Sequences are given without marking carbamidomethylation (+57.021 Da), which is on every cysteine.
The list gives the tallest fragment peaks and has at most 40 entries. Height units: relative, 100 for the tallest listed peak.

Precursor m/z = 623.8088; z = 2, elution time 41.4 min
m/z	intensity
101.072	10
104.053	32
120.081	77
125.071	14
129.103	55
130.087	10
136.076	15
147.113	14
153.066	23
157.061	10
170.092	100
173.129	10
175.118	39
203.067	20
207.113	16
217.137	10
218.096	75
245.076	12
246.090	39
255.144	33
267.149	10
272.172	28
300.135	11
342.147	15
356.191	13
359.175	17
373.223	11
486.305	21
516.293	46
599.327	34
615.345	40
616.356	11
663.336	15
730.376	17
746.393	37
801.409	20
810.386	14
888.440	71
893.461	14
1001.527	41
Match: NMLSADEITPR
Confidence in the match: 99%
PTMs: none; Molecular formula: C51H87N15O19S; Monoisotopic mass: 1245.6023 Da; Mass error: +0.6 ppm; Intensity explained: 48%; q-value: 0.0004; Protein match: Serine protease inhibitor 88Ea (Spn88Ea, Q9VFC2); Residues: 179-189; Observed mass: 1245.603 Da; Residues the ladder does not order: N1-M2
Fragment ions: 218.096 a2, 888.440 y8, 1001.527 y9, 615.345 y5, 246.090 b2, 175.118 y1, 255.144 y2-NH3, 104.053 Imm-M, 272.172 y2, 486.305 y4, 801.409 y7, 359.175 b3, 730.376 y6, 342.147 b3-NH3, 356.191 y3-NH3, 245.076 internal DE, 373.223 y3

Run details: The sample was prepared from Drosophila melanogaster. Sample conditions: extract: affinity pull-down. Peptides were generated by digestion with trypsin. Acquisition details: instrument Q Exactive, fragmentation HCD.